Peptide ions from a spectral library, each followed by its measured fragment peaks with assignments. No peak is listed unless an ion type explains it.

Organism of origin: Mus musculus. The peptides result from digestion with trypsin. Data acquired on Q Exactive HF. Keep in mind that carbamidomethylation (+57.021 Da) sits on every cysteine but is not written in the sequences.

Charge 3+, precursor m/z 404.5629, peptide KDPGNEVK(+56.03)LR
84.045   13% [E-H2O immonium]
84.081   42% [K-NH3 immonium]
102.056   18% [E immonium]
175.118   32% [y1]
244.130   7% [b2]
269.124   18% [int. PGN]
288.203   32% [y2]
341.182   7% [b3]
398.165   14% [int. PGNE]
472.323   100% [y3]
512.248   9% [b5]
571.394   21% [y4]
624.268   7% [b6-NH3]
641.289   22% [b6]
700.426   6% [y5]
Assignment confidence: fairly high, 90%

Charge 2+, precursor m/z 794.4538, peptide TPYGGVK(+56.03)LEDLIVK
129.103   28% [y1-H2O]
130.086   35% [y1-NH3]
136.076   100% [Y immonium]
147.113   60% [y1]
171.113   67% [a2]
199.108   56% [b2]
246.181   64% [y2]
318.146   22% [int. PYG]
419.192   20% [b4]
472.349   34% [y4]
716.419   18% [y6]
829.500   34% [y7]
1013.623   59% [y8]
1116.553   41% [b10]
1226.737   65% [y11]
1229.632   23% [b11]
Assignment confidence: fairly high, 90%

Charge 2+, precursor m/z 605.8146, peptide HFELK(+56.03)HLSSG
86.097   13% [L/I immonium]
110.072   100% [H immonium]
120.081   4% [F immonium]
163.072   5% [y2]
201.123   2% [int. LS]
223.156   5% [int. HL-CO]
250.104   3% [y3]
251.151   6% [int. HL]
257.140   20% [a2]
285.133   16% [b2]
294.190   4% [int. K(+56.03)H-CO]
322.188   5% [int. K(+56.03)H]
396.166   7% [b3-H2O]
414.178   6% [b3]
424.724   33% [b6++]
435.270   2% [int. LK(+56.03)H]
481.263   6% [b7++]
500.243   6% [y5]
515.772   4% [b8-H2O++]
524.788   3% [b8++]
527.253   4% [b4]
564.316   5% [int. ELK(+56.03)H]
711.379   26% [b5]
820.449   4% [a6]
848.441   6% [b6]
Assignment confidence: fairly high, 90%

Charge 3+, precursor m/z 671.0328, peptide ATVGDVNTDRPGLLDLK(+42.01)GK
145.097   21% [a2]
155.081   18% [b2-H2O]
173.093   29% [b2]
204.134   40% [y2]
254.150   25% [b3-H2O]
272.125   18% [int. VGD]
374.241   35% [y3]
487.323   35% [y4]
569.853   15% [y10++]
602.346   21% [y5]
734.906   29% [y13++]
735.407   38% [y13++ 13C]
784.439   50% [y14++]
841.955   19% [y15++]
870.467   100% [y16++]
920.003   27% [y17++]
Assignment confidence: high, 98%

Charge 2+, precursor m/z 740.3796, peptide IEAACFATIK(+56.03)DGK
133.044   13% [C(cam) immonium]
204.134   14% [y2]
215.139   55% [a2]
243.135   100% [b2]
303.112   17% [int. AAC]
314.171   59% [b3]
319.160   16% [y3]
379.143   14% [int. ACF]
503.283   57% [y4]
616.369   17% [y5]
717.413   26% [y6]
788.449   34% [y7]
935.519   34% [y8]
1095.541   29% [y9]
1166.584   19% [y10]
1237.633   12% [y11]
Assignment confidence: fairly high, 90%